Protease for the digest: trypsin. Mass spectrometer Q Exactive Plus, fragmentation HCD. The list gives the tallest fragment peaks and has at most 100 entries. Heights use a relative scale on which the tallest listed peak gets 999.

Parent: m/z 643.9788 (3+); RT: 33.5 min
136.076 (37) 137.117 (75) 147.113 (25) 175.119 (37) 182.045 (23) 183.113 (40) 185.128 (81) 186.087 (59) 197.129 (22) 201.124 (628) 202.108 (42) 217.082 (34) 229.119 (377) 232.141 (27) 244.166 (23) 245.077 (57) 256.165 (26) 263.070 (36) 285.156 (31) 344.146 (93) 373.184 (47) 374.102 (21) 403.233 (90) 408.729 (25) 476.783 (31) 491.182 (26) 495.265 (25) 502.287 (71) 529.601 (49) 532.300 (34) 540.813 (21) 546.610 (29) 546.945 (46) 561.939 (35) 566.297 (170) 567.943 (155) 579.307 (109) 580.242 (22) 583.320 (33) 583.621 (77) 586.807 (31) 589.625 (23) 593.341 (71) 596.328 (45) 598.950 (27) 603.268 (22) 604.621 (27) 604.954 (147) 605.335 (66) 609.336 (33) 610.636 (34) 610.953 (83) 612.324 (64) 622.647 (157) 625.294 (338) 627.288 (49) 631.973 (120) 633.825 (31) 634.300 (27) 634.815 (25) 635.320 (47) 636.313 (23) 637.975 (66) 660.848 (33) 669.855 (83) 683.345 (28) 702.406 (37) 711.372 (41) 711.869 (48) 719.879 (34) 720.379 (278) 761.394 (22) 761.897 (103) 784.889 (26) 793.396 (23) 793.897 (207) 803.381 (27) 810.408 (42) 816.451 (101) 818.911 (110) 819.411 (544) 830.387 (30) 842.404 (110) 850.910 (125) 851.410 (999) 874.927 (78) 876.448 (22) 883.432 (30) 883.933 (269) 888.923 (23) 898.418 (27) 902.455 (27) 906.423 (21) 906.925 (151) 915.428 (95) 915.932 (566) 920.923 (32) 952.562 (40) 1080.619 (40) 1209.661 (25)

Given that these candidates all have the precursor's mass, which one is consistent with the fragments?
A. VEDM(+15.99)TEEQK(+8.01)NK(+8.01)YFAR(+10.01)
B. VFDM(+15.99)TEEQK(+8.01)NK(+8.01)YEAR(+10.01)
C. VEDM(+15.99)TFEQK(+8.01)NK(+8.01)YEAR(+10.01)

A, which is VEDM(+15.99)TEEQK(+8.01)NK(+8.01)YFAR(+10.01).

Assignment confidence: 0.99
What each peak is:
* 185.13 = y1 +R(+10.01)
* 256.17 = y2 +A
* 403.23 = y3 +F
* 566.30 = y4 +Y
* 702.41 = y5 +K(+8.01)
* 816.45 = y6 +N
* 408.73 = y6++
* 952.56 = y7 +K(+8.01)
* 476.78 = y7++
* 1080.62 = y8 +Q
* 540.81 = y8++
* 1209.66 = y9 +E
* 605.34 = y9++
* 669.86 = y10++ +E
* 720.38 = y11++ +T
* 793.90 = y12++ +M(+15.99)
* 529.60 = y12+++
* 851.41 = y13++ +D
* 567.94 = y13+++
* 915.93 = y14++ +E
* 610.95 = y14+++
* 229.12 = b2 +VE
* 344.15 = b3 +D
* 491.18 = b4 +M(+15.99)
* 532.30 = y8-NH3++
* 596.33 = y9-H2O++
* 660.85 = y10-H2O++
* 711.37 = y11-H2O++
* 711.87 = y11-NH3++
* 761.90 = y12-CH4SO++
* 784.89 = y12-H2O++
* 819.41 = y13-CH4SO++
* 842.40 = y13-H2O++
* 883.93 = y14-CH4SO++
* 906.93 = y14-H2O++
* 201.12 = a2
* 622.65 = precursor-CH4SO+++
* 637.98 = precursor-H2O+++
* 217.08 = ED-CO internal
* 245.08 = ED internal
* 263.07 = DM(+15.99) internal
* 136.08 = imm(Y)